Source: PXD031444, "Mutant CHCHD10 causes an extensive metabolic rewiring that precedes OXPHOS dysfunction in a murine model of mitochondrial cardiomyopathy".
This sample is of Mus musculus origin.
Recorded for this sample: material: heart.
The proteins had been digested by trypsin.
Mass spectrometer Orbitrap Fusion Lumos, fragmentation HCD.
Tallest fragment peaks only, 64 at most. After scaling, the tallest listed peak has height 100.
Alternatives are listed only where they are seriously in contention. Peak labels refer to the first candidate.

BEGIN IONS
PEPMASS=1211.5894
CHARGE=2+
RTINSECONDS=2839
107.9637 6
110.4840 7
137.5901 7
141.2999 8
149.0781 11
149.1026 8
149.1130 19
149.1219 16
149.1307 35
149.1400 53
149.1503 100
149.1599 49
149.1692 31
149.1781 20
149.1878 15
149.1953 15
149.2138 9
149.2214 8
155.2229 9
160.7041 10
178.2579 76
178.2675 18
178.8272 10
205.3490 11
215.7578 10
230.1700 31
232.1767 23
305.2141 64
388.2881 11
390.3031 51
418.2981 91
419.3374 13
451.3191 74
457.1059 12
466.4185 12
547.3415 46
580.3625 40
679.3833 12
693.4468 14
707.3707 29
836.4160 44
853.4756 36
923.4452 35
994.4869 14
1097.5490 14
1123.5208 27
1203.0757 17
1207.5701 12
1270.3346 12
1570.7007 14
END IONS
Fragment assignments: 305.2141 is intact tag | 390.3031 is a1 | 418.2981 is b1 | 451.3191 is y1 | 547.3415 is b2 | 580.3625 is y2 | 679.3833 is a3 | 693.4468 is y3 | 707.3707 is b3 | 836.4160 is b4 | 853.4756 is y4 | 923.4452 is b5 | 994.4869 is b6 | 1097.5490 is y6 | 1123.5208 is b7 | 1203.0757 is precursor-NH3^2
Ranking:
1. (tmtpro)-IEC(cam)ESAETTEDC(cam)IEK(tmtpro) - 0.99
Modifications: a TMTpro tag on the N-terminus, carbamidomethylation on C3, carbamidomethylation on C12 and a TMTpro tag on K15
Molecular formula: C87[13C]14H166N20[15N]4O39S2
Error: +4.4 ppm
Explained intensity: 46%
Cleavages seen: 12 of 14
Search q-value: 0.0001